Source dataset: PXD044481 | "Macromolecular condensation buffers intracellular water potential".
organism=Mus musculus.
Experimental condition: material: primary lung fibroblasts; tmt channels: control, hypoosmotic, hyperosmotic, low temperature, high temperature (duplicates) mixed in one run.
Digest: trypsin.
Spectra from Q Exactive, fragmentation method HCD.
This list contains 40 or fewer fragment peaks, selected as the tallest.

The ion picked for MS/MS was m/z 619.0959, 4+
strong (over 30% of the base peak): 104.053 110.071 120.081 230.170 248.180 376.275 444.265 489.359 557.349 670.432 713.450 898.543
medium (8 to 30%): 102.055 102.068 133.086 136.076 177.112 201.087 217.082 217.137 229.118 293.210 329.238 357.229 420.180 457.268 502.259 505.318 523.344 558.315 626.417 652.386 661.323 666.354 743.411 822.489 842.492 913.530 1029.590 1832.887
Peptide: [TMT6plex]-VDILLDMLSETTAESHLK[TMT6plex] (confident, 99%)
Modifications: a TMT 6/10/11-plex tag on the N-terminus and a TMT 6/10/11-plex tag on K18; Formula: C103[13C]8H187N23[15N]2O35S; Precursor mass error: -0.3 ppm; Intensity explained: 71%; Bonds covered: 14 of 17; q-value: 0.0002; From protein: Protein chibby homolog 1 (Cby1, Q9D1C2); Position in protein: 95-112; Taxon: Mus musculus; Order not shown by the fragments: L5-D6, S9-E10
Explained peaks:
- Imm-E, 102.055
- Imm-M, 104.053
- Imm-H, 110.071
- internal AE, 201.087
- internal SE, 217.082
- internal DI, 229.118
- whole tag, 230.170
- b1, 329.238
- y4²⁺, 357.229
- y1, 376.275
- b2, 444.265
- y6²⁺, 457.268
- y2, 489.359
- b3, 557.349
- y8²⁺, 558.315
- y3, 626.417
- y10²⁺, 666.354
- b4, 670.432
- y4, 713.450
- y5, 842.492
- b6, 898.543
- y6, 913.530
- b7, 1029.590